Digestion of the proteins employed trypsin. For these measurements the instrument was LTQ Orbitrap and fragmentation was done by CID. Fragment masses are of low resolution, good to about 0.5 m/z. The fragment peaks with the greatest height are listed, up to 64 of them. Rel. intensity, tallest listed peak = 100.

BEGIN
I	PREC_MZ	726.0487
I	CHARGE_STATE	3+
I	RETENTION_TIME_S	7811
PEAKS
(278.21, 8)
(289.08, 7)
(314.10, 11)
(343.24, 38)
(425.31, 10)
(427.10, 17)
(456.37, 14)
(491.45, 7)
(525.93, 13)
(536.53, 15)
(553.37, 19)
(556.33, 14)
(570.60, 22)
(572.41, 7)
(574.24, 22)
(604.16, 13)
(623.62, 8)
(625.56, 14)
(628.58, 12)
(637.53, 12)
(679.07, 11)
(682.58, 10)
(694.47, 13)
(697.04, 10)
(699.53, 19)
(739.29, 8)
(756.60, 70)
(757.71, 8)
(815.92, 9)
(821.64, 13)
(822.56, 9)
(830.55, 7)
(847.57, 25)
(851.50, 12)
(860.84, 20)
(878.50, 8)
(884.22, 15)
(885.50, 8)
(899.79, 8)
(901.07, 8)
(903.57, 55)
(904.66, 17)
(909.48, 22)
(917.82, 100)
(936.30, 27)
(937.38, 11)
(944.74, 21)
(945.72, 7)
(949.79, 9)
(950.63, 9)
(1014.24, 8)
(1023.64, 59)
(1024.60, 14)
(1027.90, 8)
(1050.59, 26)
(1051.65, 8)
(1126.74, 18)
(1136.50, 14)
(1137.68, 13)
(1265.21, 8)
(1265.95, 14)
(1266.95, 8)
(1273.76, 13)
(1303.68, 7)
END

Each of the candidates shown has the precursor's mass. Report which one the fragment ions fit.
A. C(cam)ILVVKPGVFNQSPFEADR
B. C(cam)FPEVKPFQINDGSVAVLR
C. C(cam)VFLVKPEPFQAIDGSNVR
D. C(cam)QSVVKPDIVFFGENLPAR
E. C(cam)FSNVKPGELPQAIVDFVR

D, namely C(cam)QSVVKPDIVFFGENLPAR. Ion matches (b and y): 3 for A, 3 for B, 4 for C, 20 for D and 3 for E.

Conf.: 0.99
Marked peaks:
- y3 +PAR, 343.24
- y4 +L, 456.37
- y5 +N, 570.60
- y6 +E, 699.53
- y7 +G, 756.60
- y8 +F, 903.57
- y9 +F, 1050.59
- y9^2, 525.93
- y15^2, 851.50
- y16^2 +V, 901.07
- y17^2 +S, 944.74
- b2 +C(cam)Q, 289.08
- b5 +SVV, 574.24
- b10, 1126.74
- b11 +F, 1273.76
- b11^2, 637.53
- b16^2, 917.82
- y5-NH3, 553.37
- y8-H2O, 885.50
- b5-H2O, 556.33
- b11-H2O^2, 628.58
- y7+i, 757.71
- y8+i, 904.66
- y9+i, 1051.65